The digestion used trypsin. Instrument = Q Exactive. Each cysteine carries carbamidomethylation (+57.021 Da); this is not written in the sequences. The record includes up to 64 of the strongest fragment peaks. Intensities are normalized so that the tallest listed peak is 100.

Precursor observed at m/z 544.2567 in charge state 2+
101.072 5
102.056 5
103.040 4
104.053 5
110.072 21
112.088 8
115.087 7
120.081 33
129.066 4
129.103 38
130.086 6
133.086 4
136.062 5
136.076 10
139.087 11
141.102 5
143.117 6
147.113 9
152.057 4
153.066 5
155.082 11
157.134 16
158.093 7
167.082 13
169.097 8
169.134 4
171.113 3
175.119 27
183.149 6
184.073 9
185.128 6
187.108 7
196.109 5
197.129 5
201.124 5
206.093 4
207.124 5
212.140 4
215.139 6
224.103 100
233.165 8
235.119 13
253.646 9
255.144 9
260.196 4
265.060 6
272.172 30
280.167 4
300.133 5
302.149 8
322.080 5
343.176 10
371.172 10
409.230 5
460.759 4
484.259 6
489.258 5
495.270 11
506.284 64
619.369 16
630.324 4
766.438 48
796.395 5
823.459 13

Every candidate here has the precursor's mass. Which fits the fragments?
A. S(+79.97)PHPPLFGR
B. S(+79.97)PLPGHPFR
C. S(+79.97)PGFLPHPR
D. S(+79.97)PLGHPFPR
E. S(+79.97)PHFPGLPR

Candidate C. Ion types: b and y; matched: 4 for A, 4 for B, 11 for C, 5 for D and 5 for E.

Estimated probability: 0.99
Labelled peaks:
110.072  H immonium
112.088  R-NH3 immonium
120.081  F immonium
155.082  PG internal
158.093  y1-NH3
167.082  b2-H3PO4
175.119  y1
207.124  PH-CO internal
224.103  b3-H3PO4
235.119  PH internal
253.646  y4^2
255.144  y2-NH3
265.060  b2
272.172  y2
302.149  PGF internal
322.080  b3
371.172  b4-H3PO4
409.230  y3
460.759  y8^2
484.259  b5-H3PO4
489.258  y4-NH3
495.270  prec-H3PO4^2
506.284  y4
619.369  y5
766.438  y6
823.459  y7